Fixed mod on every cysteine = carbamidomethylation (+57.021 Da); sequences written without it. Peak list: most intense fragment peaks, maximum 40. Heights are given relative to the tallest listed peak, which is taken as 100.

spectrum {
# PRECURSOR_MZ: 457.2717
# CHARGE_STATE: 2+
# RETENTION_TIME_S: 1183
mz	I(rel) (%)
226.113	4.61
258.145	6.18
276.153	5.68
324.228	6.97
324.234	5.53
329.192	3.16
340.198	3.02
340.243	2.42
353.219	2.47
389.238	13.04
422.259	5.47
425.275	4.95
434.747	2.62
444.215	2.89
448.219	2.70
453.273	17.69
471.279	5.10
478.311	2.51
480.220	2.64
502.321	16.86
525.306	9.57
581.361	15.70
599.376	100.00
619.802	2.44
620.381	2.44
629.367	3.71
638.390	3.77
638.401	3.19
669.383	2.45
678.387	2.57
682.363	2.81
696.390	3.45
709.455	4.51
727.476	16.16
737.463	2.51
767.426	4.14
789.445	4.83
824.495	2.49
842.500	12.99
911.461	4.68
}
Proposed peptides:
1. GEKPLLEK (very strong, 99%)
Elemental formula: C41H72N10O13
Monoisotopic mass: 912.5280 Da
Mass error: +0.9 ppm
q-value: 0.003
From protein: 3,4-dihydroxy-2-butanone 4-phosphate synthase (ribB, A0A3M7TIF2)
Species: Chryseobacterium nematophagum
Neutral mass: 912.529 Da
Peptide ends: one end was not made by the enzyme
Residues whose order the peaks leave open: G1-E2
Identified fragments: 276.153 -> y2 | 389.238 -> y3 | 502.321 -> y4 | 599.376 -> y5 | 727.476 -> y6 | 525.306 -> b5 | 638.390 -> b6 | 767.426 -> b7 | 258.145 -> y2-H2O | 581.361 -> y5-H2O | 709.455 -> y6-H2O | 620.381 -> b6-H2O | 324.228 -> int PLL | 453.273 -> int PLLE

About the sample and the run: The sample was prepared from Chryseobacterium nematophagum. Recorded for this sample: material: culture supernatant (secreted proteins); time: overnight culture; extract: TCA precipitation. The enzyme used for digestion was trypsin. MS instrument: timsTOF HT.